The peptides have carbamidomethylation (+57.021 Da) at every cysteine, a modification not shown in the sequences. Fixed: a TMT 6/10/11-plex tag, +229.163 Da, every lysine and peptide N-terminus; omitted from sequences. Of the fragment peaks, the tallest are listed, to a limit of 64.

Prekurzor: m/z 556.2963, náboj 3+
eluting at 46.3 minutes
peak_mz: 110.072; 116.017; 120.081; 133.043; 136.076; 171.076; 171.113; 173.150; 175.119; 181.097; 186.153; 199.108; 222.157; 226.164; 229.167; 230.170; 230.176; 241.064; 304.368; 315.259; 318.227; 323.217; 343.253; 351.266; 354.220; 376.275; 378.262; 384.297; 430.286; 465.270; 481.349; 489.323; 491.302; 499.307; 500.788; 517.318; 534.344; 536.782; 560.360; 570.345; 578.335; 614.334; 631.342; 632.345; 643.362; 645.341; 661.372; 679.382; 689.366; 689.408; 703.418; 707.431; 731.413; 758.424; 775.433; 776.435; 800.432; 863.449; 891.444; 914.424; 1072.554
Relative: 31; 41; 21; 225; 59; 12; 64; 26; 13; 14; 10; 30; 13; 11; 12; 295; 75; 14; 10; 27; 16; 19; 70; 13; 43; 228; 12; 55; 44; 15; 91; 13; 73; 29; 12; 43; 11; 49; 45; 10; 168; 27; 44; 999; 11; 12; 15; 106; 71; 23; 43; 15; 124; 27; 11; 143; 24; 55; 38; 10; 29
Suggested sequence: LSSDVCPTSDK
Estimated confidence: 0.99
Other possibilities: none found
Modifications: only the fixed ones
Precursor error: +1.3 ppm
Matched intensity: 75%
Bond coverage: 10 of 10
From protein: Cation-independent mannose-6-phosphate receptor (IGF2R, P11717)
Position in protein: 1265-1275
Taxon: Homo sapiens
Measured neutral mass: 1665.867 Da
Peak assignments: 376.275: y1+, 491.302: y2+, 578.335: y3+, 679.382: y4+, 776.435: y5+, 343.253: b1+, 430.286: b2+, 517.318: b3+, 632.345: b4+, 731.413: b5+, 891.444: b6+, 661.372: y4-H2O+, 758.424: y5-H2O+, 499.307: b3-H2O+, 614.334: b4-H2O+, 315.259: a1+, 489.323: a3+, 703.418: a5+, 863.449: a6+, 171.113: internal PT-CO, 181.097: internal PT-H2O, 199.108: internal PT, 133.043: imm. C(cam), 230.170: whole tag

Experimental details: The sample analysed here came from Homo sapiens. Human cells were infected with SARS-CoV-2 and their proteome and translatome were profiled at 2, 6, 10 and 24 hours after infection. Samples were multiplexed with TMT labelling, with a bridge channel of control sample, and the pooled multiplex was fractionated by high-pH reversed-phase chromatography. Experimental condition: run type: fraction series; material: cells; fraction: 3. The proteins underwent trypsin digestion. The instrument was Q Exactive HF, and the fragmentation method was HCD.